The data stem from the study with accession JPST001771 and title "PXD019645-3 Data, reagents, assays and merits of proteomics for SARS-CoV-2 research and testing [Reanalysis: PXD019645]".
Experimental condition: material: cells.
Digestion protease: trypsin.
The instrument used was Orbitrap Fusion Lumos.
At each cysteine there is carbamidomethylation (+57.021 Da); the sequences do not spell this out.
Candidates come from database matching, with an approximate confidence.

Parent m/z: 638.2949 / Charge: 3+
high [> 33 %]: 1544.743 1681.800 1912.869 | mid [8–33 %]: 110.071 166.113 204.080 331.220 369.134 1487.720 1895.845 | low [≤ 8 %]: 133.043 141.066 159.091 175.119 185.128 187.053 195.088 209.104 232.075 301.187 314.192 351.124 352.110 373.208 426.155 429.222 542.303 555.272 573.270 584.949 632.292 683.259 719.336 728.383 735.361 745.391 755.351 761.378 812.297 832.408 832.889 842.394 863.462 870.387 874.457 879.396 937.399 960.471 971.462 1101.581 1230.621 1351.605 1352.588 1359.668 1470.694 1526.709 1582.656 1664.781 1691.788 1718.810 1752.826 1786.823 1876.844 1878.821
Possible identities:
  CAHGQEELNEWLDRR [very high, 99%]
Chemical formula: C79H121N27O27S | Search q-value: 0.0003 | Precursor neutral mass: 1911.863 Da | Stretches of unproven order: L8-N9, W11-D13
Explained peaks:
  110.071 imm H
  133.043 a1
  159.091 imm W
  166.113 y2²⁺
  175.119 y1
  195.088 HG internal
  204.080 a2
  209.104 AH internal
  232.075 b2
  314.192 y2-NH3
  331.220 y2
  351.124 b3-H2O
  369.134 b3
  373.208 y5²⁺
  426.155 b4
  429.222 y3-NH3
  542.303 y4-NH3
  584.949 y14³⁺
  632.292 precursor-H2O³⁺
  683.259 b6
  728.383 y5-NH3
  735.361 y11-H2O²⁺
  812.297 b7
  832.889 y13-NH3²⁺
  874.457 y6
  971.462 y7-NH3
  1101.581 y8
  1230.621 y9
  1359.668 y10
  1470.694 y11-NH3
  1487.720 y11
  1544.743 y12
  1582.656 b13
  1664.781 y13-NH3
  1681.800 y13
  1752.826 y14
  1912.869 precursor